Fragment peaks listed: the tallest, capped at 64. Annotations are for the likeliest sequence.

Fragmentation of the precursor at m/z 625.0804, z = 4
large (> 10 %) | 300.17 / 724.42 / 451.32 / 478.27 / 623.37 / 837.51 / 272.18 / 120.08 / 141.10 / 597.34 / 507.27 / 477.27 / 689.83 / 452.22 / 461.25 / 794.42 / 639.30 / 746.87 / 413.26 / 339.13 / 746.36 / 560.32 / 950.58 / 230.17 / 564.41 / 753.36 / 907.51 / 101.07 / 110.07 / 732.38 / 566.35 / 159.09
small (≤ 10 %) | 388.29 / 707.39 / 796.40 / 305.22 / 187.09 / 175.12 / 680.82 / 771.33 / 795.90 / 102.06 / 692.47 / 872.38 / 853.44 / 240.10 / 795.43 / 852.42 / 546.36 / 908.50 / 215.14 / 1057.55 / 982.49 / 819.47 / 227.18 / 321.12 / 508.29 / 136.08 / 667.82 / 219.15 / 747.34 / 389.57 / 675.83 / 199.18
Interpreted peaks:
175.12 y1 +R
461.25 y4 +GQT
560.32 y5 +V
707.39 y6 +F
794.42 y7 +S
907.51 y8 +L
507.27 b2 +[TMTpro]-SD
639.30 b9 2+
689.83 b10 2+ +T
795.90 b12 2+ +LV
680.82 b10-H2O 2+
101.07 imm. Q
102.06 imm. E
120.08 imm. F
305.22 whole tag
796.40 b12 2+ M+1
Potential peptides:
* [TMTpro]-SDPGRETDDTLVLSFVGQTR, probability 99%
Molecular formula: C100[13C]7H174N28[15N]2O38 | Calculated monoisotopic mass: 2496.2781 Da | Bond coverage: 9 of 19 | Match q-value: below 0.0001 | Protein match: DNA damage-binding protein 1 (Ddb1, Q3U1J4) | Residues: 415-434 | Species: Mus musculus | Order not shown by the fragments: S1-D2, P3-D9, L11-V12, G17-T19

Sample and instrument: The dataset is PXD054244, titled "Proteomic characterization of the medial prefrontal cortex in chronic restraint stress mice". The sample is from Mus musculus. Conditions of this sample: material: medial prefrontal cortex. The digestion used trypsin. The instrument used was Orbitrap Fusion Lumos.